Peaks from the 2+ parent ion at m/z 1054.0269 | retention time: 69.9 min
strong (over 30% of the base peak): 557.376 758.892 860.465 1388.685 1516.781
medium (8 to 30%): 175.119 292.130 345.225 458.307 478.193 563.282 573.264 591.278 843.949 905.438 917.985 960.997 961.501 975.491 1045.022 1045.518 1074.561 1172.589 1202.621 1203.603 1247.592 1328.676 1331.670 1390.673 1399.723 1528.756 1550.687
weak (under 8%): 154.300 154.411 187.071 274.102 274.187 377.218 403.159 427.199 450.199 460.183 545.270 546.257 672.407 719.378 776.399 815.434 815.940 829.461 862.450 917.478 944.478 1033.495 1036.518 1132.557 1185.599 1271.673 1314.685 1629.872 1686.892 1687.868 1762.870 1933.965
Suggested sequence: GESFGIKGEQVDGMDVLAVR
Confidence in the match: 0.99
Runners-up: nothing close
Modified residues: none
Molecular formula: C90H147N25O31S
Precursor error: -1.1 ppm
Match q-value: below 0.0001
Protein match: Pyruvate dehydrogenase E1 component subunit alpha (pdhA, A1B8W4)
Position in protein: 206-225
Organism: Paracoccus denitrificans
Measured neutral mass: 2106.039 Da
Order taken from the database: G1-E2, G13-M14
Peak assignments: 175.119: y1, 187.071: b2, 274.102: b3, 274.187: y2, 292.130: internal SFG, 345.225: y3, 403.159: b4-H2O, 450.199: a5, 458.307: y4, 460.183: b5-H2O, 478.193: b5, 557.376: y5, 563.282: a6, 573.264: b6-H2O, 591.278: b6, 672.407: y6, 719.378: b7, 758.892: y14 2+, 776.399: b8, 815.434: y15 2+, 815.940: y15 2+ isotope, 843.949: y16 2+, 860.465: y8, 905.438: b9, 917.478: y17 2+, 917.985: y17 2+ isotope, 960.997: y18 2+, 961.501: y18 2+ isotope, 975.491: y9, 1033.495: b10, 1045.022: prec-H2O 2+, 1045.518: prec-NH3 2+, 1074.561: y10, 1132.557: b11, 1185.599: y11-NH3, 1202.621: y11, 1247.592: b12, 1331.670: y12, 1388.685: y13, 1516.781: y14, 1550.687: b15, 1629.872: y15, 1686.892: y16

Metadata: The sample material stems from Paracoccus denitrificans SD1. Peptides were produced with trypsin as the protease. Acquisition details: instrument Orbitrap Exploris 480, fragmentation HCD.